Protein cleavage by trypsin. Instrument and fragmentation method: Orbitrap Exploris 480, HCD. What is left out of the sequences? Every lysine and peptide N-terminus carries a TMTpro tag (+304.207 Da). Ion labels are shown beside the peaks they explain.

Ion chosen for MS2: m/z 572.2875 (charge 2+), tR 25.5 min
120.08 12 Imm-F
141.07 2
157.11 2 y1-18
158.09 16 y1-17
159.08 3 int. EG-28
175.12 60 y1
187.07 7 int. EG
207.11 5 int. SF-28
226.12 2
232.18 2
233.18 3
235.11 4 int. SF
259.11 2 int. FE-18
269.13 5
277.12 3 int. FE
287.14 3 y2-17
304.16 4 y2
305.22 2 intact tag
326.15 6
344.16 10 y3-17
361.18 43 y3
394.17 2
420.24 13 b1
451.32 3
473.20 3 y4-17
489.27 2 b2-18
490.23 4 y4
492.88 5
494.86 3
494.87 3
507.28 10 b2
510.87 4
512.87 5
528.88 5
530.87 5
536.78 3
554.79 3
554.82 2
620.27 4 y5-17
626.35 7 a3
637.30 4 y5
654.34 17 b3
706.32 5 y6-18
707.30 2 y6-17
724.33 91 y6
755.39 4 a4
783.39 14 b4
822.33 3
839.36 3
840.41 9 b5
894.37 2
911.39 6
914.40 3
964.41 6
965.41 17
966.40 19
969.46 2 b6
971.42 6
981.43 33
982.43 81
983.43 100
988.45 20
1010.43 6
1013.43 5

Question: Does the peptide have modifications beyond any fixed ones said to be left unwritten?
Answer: No, none.

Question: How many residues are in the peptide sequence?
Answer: 7 residues.

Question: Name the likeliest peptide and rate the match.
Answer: DSFEGER
Probability: 99%
Close rivals: none